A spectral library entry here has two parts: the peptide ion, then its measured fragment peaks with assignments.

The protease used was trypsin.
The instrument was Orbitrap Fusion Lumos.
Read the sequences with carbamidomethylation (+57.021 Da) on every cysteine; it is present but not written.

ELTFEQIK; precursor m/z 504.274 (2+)
101.071 66 = imm. Q
102.055 96 = a1
110.071 90
120.081 394 = imm. F
129.066 67
129.102 252 = y1-H2O
130.086 146 = y1-NH3
136.076 102
143.118 48
147.113 335 = y1
167.056 47
175.119 251
197.128 426
201.123 64
203.118 53
215.139 895 = a2
221.129 348 = TF-CO internal
225.123 141 = b2-H2O
230.132 100
240.098 80 = EQ-H2O internal
243.134 119 = b2
249.124 238 = TF internal
255.145 97
258.110 178 = EQ internal
259.127 53
260.197 284 = y2
272.171 56
277.119 130 = FE internal
299.062 69
308.162 51
315.178 57
317.176 57
326.172 204 = b3-H2O
369.224 54
370.244 138 = y3-H2O
371.231 209 = y3-NH3
378.167 131 = TFE internal
388.256 168 = y3
395.194 58
405.177 256 = FEQ internal
416.211 46
427.234 298
455.229 80
457.249 114
460.233 88
469.240 48
486.253 169
487.246 108
490.770 68
499.288 295 = y4-H2O
506.225 206 = TFEQ internal
517.298 743 = y4
584.271 69
599.118 91
619.310 91
659.331 50
664.366 923 = y5
708.374 52
729.368 47
747.412 63
765.413 1000 = y6
881.463 157
895.413 54
899.472 90
Match confidence: very strong